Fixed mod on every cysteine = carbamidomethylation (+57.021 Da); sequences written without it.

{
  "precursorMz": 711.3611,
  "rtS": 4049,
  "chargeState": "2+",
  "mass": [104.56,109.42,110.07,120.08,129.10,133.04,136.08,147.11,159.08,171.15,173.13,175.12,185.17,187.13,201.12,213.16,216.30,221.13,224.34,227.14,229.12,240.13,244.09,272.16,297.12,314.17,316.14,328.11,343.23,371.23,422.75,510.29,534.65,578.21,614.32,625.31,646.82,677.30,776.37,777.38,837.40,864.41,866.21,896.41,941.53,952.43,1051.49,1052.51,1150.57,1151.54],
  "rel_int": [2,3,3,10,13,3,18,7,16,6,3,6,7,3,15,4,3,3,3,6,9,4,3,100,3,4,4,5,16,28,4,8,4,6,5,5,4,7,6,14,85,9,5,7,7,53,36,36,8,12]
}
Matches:
1. TGLVVDPDDYSIK | confident
Molecular formula: C63H100N14O23; From protein: MIP05510p (CG12973, Q9VP43); Organism: Drosophila melanogaster; Neutral mass: 1420.708 Da; Order not shown by the fragments: T1-G2, P7-D9, Y10-I12
Peaks accounted for: 129.10: y1-18, 136.08: immonium Y, 147.11: y1, 159.08: b2, 173.13: internal SI-28, 185.17: internal LV-28, 201.12: internal SI, 213.16: internal LV, 272.16: b3, 314.17: internal VVD, 328.11: internal DPD, 343.23: a4, 371.23: b4, 510.29: y4, 578.21: internal PDDYS, 837.40: y7, 952.43: y8, 1051.49: y9, 1150.57: y10

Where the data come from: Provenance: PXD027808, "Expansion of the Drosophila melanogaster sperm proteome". The sample was prepared from Drosophila melanogaster. Recorded for this sample: strain: w1118; material: sperm from seminal vesicles; time: 7 days old; medium: cornmeal medium. Protease: trypsin. For these measurements the instrument was Q Exactive.